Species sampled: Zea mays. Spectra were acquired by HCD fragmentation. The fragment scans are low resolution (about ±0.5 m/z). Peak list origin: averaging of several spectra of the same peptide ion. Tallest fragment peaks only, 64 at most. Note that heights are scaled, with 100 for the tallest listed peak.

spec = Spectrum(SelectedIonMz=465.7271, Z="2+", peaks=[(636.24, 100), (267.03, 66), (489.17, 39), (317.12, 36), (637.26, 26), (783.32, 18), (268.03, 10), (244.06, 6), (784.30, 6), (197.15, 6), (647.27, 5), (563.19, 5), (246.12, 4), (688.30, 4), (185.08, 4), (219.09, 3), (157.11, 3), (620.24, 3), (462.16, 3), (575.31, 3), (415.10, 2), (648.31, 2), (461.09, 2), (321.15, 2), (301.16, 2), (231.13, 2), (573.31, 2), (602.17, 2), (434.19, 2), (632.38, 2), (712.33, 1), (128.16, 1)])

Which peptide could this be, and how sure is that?
1. FFFGDAAR | 0.99

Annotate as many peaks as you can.
y2 246.12, y3 317.12, y5 489.17, y6 636.24, y7 783.32, y1-H2O 157.11, y4-NH3 415.10, a2 267.03, y6 iso1 637.26, y7 iso1 784.30

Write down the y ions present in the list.
y2, y3, y5, y6 and y7.

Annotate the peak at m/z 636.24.
Identity of m/z 636.24: y6 - the last 6 residues (FGDAAR), charge 1+.

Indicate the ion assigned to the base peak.
m/z 636.24 is due to y6, that is, the last 6 residues (FGDAAR), charge 1+.